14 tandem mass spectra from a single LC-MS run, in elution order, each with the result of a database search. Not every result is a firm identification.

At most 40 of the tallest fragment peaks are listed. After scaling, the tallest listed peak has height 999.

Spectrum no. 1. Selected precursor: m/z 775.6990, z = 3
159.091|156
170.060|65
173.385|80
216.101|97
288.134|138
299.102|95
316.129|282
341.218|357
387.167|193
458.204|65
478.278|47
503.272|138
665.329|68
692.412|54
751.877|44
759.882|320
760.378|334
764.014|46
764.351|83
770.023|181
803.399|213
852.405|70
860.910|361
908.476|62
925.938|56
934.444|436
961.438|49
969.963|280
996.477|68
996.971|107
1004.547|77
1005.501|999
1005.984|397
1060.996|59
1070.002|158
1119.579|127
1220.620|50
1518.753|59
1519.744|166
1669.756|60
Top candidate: WEAAFN[+0.9840]SPNSTNPSQ[+0.9840]LTHPPK
ID confidence: 85%
Other possibilities: WEAAFN[+0.9840]SPNSTN[+0.9840]PSQLTHPPK, probability 5%
The fragments leave the site open.
Theoretical neutral mass: 2324.0709 Da
Ions assigned, taking the likeliest candidate: 159.091 W immonium, 288.134 a2, 316.129 b2, 341.218 y3, 387.167 b3, 458.204 b4, 478.278 y4, 503.272 y9 2+, 665.329 int. PSQ[+0.9840]LTH, 692.412 y6, 759.882 y14 2+, 760.378 y14 2+ 13C, 770.023 prec-NH3 3+, 803.399 y15 2+, 852.405 y16-NH3 2+, 860.910 y16 2+, 908.476 y8, 925.938 y17-NH3 2+, 934.444 y17 2+, 969.963 y18 2+, 996.477 y19-H2O 2+, 996.971 y19-NH3 2+, 1060.996 y20-H2O 2+, 1070.002 y20 2+, 1119.579 y10, 1220.620 y11, 1518.753 y14

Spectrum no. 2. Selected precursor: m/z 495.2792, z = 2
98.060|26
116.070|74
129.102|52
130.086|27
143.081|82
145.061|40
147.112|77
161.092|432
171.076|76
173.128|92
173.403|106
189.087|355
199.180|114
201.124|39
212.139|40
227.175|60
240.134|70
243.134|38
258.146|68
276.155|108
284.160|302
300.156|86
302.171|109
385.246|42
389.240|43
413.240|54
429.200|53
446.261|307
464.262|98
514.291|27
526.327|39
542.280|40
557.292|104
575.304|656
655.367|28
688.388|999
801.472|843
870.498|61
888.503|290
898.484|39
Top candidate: TSLIQ[+0.9840]GLQ[+0.9840]K
ID confidence: 99%
Other possibilities: none close
Theoretical neutral mass: 988.5441 Da
Ions assigned: 129.102 y1-H2O, 130.086 y1-NH3, 147.112 y1, 161.092 a2, 171.076 b2-H2O, 173.128 int. SL-CO, 189.087 b2, 199.180 int. LI-CO, 201.124 int. SL, 227.175 int. LI, 243.134 int. IQ[+0.9840], 258.146 y2-H2O, 276.155 y2, 284.160 b3-H2O, 300.156 int. IQ[+0.9840]G, 302.171 b3, 389.240 y3, 413.240 int. LIQ[+0.9840]G, 429.200 int. Q[+0.9840]GLQ[+0.9840], 446.261 y4, 575.304 y5, 688.388 y6, 801.472 y7, 870.498 y8-H2O, 888.503 y8

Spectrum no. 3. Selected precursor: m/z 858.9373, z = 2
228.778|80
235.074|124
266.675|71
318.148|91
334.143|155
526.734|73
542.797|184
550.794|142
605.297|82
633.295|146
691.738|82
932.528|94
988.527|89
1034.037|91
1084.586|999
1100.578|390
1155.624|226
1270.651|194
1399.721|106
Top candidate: M[+31.9898]AVLDAPPGMSVQQIK
ID confidence: 40%
Other possibilities: none close
Ions assigned: 235.074 b2, 318.148 int. MSV, 334.143 b3, 542.797 y10 2+, 605.297 a6, 633.295 b6, 1084.586 y10, 1155.624 y11, 1270.651 y12

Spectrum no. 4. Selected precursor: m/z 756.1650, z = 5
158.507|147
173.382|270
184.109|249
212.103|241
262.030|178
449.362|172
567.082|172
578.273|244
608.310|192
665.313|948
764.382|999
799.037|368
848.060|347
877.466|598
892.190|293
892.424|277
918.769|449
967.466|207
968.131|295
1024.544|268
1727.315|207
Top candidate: NPPAGSYHLGTIAM[+15.9949]ANTGKPHSN[+0.9840]GSQFFIVSGTSGEK
ID confidence: 45%
Other possibilities: NPPAGSYHLGTIAM[+15.9949]AN[+0.9840]TGKPHSNGSQFFIVSGTSGEK, probability 10%
Ions assigned, taking the likeliest candidate: 184.109 a2, 212.103 b2, 578.273 y6, 665.313 y7, 764.382 y8, 877.466 y9, 967.466 b28 3+, 1024.544 y10

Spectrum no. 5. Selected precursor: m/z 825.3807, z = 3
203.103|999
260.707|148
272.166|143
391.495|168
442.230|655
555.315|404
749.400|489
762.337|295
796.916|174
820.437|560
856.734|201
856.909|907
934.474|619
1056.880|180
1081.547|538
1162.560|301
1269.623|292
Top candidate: AVTTMEEPQAM[+15.9949]STFNAGDAAFLR
ID confidence: 85%
Other possibilities: none close
Theoretical neutral mass: 2473.1254 Da
Peptide ends: one end was not made by the enzyme
Ions assigned: 203.103 int. TT, 272.166 b3, 749.400 y7, 762.337 b7, 820.437 y8, 856.909 y16 2+, 934.474 y9, 1081.547 y10, 1269.623 y12

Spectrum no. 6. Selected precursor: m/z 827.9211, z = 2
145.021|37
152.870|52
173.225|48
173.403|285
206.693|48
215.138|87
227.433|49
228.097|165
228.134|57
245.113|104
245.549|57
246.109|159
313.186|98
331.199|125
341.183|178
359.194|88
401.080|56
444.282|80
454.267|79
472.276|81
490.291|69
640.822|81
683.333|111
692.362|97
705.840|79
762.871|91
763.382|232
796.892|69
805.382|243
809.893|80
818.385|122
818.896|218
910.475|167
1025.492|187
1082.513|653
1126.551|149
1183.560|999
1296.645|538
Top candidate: TGSILTGN[+0.9840]FAMATQ[+0.9840]IK
ID confidence: 99%
Other possibilities: none close
Theoretical neutral mass: 1653.8284 Da
Ions assigned: 215.138 int. LT, 228.097 b3-H2O, 246.109 b3, 331.199 a4, 341.183 b4-H2O, 359.194 b4, 444.282 a5, 454.267 b5-H2O, 472.276 b5, 490.291 y4, 692.362 y6, 910.475 y8, 1025.492 y9, 1082.513 y10, 1183.560 y11, 1296.645 y12

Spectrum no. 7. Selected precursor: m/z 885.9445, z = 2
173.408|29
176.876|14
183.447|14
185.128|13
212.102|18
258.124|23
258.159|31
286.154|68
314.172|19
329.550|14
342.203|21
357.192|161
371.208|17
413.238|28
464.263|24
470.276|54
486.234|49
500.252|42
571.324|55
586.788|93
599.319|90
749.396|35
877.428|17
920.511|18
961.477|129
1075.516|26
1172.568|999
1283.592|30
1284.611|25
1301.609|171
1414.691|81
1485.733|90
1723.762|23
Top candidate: GIWLEDLRPDQ[+0.9840]SGQR
ID confidence: 30%
Other possibilities: GIWLEDLRPDQSGQ[+0.9840]R, probability 5%; GIWLEDLR[+0.9840]PDQSGQR, probability 5%
The fragments leave the site open.
Ions assigned, taking the likeliest candidate: 286.154 y2-NH3, 357.192 b3, 470.276 b4, 571.324 a5, 586.788 y10 2+, 599.319 b5, 877.428 prec-NH3 2+, 1172.568 y10, 1283.592 y11-H2O, 1301.609 y11, 1414.691 y12

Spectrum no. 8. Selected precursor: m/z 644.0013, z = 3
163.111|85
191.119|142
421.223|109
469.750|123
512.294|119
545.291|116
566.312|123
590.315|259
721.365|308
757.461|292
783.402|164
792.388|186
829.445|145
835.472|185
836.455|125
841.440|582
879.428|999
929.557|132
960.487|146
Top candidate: AFPHIFQPLSAMN[+0.9840]SQIK
ID confidence: 45%
Other possibilities: AFPHIFQPLSAMNSQ[+0.9840]IK, probability 45%
The fragments leave the site open.
Ions assigned, taking the likeliest candidate: 191.119 a2, 421.223 b7 2+, 469.750 b8 2+, 545.291 y10 2+, 566.312 b5, 590.315 y5, 721.365 y6, 792.388 y7, 841.440 b7, 879.428 y8

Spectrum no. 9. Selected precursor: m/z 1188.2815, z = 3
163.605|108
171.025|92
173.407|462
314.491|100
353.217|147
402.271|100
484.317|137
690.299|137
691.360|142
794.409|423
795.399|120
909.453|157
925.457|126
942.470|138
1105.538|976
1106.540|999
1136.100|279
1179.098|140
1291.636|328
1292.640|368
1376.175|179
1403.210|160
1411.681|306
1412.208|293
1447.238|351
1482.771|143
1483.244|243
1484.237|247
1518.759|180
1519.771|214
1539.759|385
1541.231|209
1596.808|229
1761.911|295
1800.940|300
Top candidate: AVSLLNAAAGN[+0.9840]GIAHTMVAPALNLSVPMWGLSGTEK
ID confidence: 40%
Other possibilities: AVSLLNAAAGNGIAHTMVAPALN[+0.9840]LSVPMWGLSGTEK, probability 10%; AVSLLN[+0.9840]AAAGNGIAHTMVAPALNLSVPMWGLSGTEK, probability 5%
The fragments leave the site open.
Ions assigned, taking the likeliest candidate: 353.217 b4-H2O, 691.360 y7, 1105.538 y10, 1106.540 y10 13C, 1291.636 y12, 1292.640 y12 13C, 1403.210 y28-H2O 2+, 1412.208 y28 2+, 1483.244 y30 2+, 1518.759 y14, 1519.771 y14 13C, 1596.808 y32 2+

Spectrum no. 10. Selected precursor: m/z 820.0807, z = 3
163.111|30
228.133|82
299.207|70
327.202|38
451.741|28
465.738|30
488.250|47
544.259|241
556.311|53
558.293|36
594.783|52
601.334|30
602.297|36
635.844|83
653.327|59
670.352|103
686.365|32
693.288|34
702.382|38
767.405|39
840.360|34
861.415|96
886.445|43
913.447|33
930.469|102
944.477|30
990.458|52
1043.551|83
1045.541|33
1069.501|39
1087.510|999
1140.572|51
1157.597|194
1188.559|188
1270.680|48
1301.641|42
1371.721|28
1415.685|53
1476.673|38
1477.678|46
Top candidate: LGGVTQNPYLNLTPETW[+15.9949]YFTK
ID confidence: 75%
Other possibilities: none close
Ions assigned: 228.133 b3, 299.207 a4, 327.202 b4, 488.250 int. NPYL, 544.259 y8 2+, 556.311 b6, 558.293 y4, 594.783 y9 2+, 601.334 int. PYLNL, 653.327 b7-NH3, 670.352 b7, 693.288 int. PETW[+15.9949]Y, 702.382 int. PYLNLT, 767.405 b8, 840.360 int. PETW[+15.9949]YF, 861.415 y6, 913.447 b9-NH3, 930.469 b9, 990.458 y7, 1043.551 b10, 1069.501 y8-H2O, 1087.510 y8, 1140.572 b11-NH3, 1157.597 b11, 1188.559 y9, 1270.680 b12, 1301.641 y10, 1371.721 b13, 1415.685 y11

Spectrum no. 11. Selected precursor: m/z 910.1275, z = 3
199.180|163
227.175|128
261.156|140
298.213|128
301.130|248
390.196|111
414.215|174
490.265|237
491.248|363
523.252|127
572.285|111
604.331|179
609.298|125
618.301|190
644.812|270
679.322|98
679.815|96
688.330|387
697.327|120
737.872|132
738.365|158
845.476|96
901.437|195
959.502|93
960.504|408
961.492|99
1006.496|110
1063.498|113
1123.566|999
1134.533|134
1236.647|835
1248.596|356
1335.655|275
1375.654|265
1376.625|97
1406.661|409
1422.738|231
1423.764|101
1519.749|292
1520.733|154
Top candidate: LIAYNDQSSAATASVLYN[+0.9840]QLITQ[+0.9840]NK
ID confidence: 90%
Other possibilities: none close
Theoretical neutral mass: 2727.3603 Da
Ions assigned: 199.180 a2, 227.175 b2, 261.156 y2, 298.213 b3, 390.196 y3, 491.248 y4, 604.331 y5, 845.476 y7, 960.504 y8, 1063.498 b10, 1123.566 y9, 1134.533 b11, 1236.647 y10, 1375.654 b14-H2O, 1376.625 b14-NH3, 1422.738 y12

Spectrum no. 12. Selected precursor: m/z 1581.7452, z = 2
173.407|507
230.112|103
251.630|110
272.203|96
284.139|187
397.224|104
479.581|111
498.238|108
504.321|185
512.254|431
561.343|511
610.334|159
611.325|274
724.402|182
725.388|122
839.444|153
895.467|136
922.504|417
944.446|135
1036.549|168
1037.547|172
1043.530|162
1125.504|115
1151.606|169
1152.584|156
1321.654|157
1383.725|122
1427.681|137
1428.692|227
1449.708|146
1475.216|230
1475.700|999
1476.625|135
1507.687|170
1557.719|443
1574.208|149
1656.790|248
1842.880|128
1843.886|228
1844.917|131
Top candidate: VNPWIDLGFDYWVENYN[+0.9840]NPTYGPLFK
ID confidence: 45%
Other possibilities: VNPWIDLGFDYWVEN[+0.9840]YNNPTYGPLFK, probability 30%; VNPWIDLGFDYWVENYNN[+0.9840]PTYGPLFK, probability 10%
The fragments leave the site open.
Ions assigned, taking the likeliest candidate: 397.224 int. PWI, 504.321 y4, 512.254 int. PWID, 561.343 y5, 610.334 b5, 724.402 y6, 895.467 b8, 922.504 y8, 1036.549 y9, 1037.547 y9 13C, 1125.504 y18-H2O 2+, 1428.692 y12, 1475.216 y24 2+, 1557.719 y13, 1656.790 y14, 1842.880 y15, 1843.886 y15 13C

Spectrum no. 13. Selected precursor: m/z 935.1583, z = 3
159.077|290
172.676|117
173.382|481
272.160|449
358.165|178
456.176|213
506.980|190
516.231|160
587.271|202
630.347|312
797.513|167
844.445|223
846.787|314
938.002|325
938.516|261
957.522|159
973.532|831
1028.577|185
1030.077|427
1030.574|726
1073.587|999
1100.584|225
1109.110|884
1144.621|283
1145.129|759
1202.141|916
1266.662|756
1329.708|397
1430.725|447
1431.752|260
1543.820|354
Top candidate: SALQ[+0.9840]N[+0.9840]AASIAALFLTTEAAIVDKPEEK
ID confidence: 99%
Other possibilities: none close
Theoretical neutral mass: 2802.4539 Da
Ions assigned: 159.077 b2, 272.160 b3, 358.165 int. LQ[+0.9840]N[+0.9840], 516.231 b5, 587.271 b6, 630.347 y5, 844.445 y7, 938.002 y17 2+, 957.522 y8, 973.532 y18 2+, 1028.577 y9, 1030.077 y19 2+, 1030.574 y19 2+ 13C, 1073.587 y20 2+, 1100.584 y21-NH3 2+, 1109.110 y21 2+, 1144.621 y22 2+, 1145.129 y22 2+ 13C, 1202.141 y23 2+, 1266.662 y24 2+, 1329.708 y12, 1430.725 y13, 1543.820 y14

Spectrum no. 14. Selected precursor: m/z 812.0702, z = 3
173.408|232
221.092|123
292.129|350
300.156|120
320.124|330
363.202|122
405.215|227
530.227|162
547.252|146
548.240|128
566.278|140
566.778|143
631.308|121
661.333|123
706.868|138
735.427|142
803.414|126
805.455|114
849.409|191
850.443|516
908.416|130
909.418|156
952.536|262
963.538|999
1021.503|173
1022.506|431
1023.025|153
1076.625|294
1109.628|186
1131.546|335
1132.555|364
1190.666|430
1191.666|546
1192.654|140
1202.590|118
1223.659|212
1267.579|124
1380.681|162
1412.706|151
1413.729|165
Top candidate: unassigned

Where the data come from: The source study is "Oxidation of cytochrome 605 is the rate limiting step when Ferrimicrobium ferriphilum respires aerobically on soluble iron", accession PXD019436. The specimen is from Ferrimicrobium acidiphilum DSM 19497. Experimental condition: strain: DSM 19497; material: cells. Digested with trypsin. MS2 spectra: HCD, acquired on Orbitrap Fusion.